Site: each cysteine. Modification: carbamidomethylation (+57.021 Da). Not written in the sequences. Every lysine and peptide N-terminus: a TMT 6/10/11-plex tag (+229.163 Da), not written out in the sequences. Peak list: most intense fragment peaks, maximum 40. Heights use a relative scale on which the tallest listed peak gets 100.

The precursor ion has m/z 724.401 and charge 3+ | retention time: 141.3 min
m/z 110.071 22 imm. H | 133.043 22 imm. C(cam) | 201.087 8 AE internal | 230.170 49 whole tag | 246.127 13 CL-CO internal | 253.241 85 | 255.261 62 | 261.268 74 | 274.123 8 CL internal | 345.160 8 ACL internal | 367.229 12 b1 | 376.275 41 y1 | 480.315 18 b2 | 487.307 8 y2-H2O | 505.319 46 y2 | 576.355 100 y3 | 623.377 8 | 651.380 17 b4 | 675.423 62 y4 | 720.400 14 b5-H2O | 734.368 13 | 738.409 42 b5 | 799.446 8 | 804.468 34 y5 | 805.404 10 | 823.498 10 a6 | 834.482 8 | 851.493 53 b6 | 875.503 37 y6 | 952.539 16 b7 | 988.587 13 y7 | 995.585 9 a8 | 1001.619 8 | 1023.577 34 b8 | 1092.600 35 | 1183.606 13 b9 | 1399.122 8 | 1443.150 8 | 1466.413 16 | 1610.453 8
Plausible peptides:
#1 HLGNSLTACLAEVAEK - confident, 99%
Intensity explained: 67%
Backbone bonds with an ion: 14 of 15
Measured neutral mass: 2170.181 Da
Stretches of unproven order: G3-N4

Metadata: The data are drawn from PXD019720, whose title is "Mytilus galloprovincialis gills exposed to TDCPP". Sample: Mytilus galloprovincialis. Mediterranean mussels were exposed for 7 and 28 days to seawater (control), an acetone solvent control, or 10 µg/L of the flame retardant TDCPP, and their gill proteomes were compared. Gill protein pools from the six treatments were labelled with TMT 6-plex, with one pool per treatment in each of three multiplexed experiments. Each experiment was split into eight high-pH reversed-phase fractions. The sample: run type: fraction series; material: gills; mixed conditions: control, solvent control (acetone) and TDCPP 10 µg/L at 7 and 28 days; extract: high pH reversed-phase peptide fraction; fraction: fraction 7. Protein digestion was performed with trypsin. The instrument in this experiment was LTQ Orbitrap Elite.